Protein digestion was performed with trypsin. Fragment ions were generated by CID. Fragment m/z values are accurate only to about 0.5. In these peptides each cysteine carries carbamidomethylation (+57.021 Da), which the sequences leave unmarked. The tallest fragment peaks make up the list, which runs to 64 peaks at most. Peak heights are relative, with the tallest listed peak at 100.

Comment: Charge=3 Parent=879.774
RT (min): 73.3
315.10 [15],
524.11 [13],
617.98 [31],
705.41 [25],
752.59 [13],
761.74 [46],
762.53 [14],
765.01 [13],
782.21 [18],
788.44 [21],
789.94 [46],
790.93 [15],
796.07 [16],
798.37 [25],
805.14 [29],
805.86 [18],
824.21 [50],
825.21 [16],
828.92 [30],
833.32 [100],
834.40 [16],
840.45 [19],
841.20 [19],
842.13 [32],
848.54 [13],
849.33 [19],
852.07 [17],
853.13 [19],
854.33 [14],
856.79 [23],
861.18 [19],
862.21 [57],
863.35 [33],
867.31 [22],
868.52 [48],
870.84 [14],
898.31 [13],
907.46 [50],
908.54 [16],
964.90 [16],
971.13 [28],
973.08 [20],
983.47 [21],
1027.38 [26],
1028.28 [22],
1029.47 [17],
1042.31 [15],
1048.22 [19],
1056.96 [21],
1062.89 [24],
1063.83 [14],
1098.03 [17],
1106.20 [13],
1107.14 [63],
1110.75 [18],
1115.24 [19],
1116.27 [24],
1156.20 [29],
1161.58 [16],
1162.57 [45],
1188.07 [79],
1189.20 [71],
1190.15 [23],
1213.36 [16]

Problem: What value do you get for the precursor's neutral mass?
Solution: It is 2636.300 Da, since (m/z − 1.00728) × 3 gives that value.

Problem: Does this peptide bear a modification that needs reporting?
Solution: Yep: oxidation on M2.

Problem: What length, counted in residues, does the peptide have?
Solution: Residue count: 25.

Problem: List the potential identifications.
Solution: DM(ox)YSALNAVAGHYISFGPTTPIPAK, 99%

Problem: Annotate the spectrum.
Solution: [(315.10, "y3"), (705.41, "b13(2+)"), (761.74, "b14(2+)"), (765.01, "y14(2+)"), (805.86, "b15(2+)"), (824.21, "y8"), (825.21, "y8 iso1"), (828.92, "y16(2+)"), (907.46, "b17(2+)"), (971.13, "y19(2+)"), (1048.22, "b20-H2O(2+)"), (1056.96, "b20(2+)"), (1188.07, "y23(2+)")]

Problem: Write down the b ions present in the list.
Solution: b13, b14, b15, b17 and b20.

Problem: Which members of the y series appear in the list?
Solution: y3, y8, y14, y16, y19 and y23.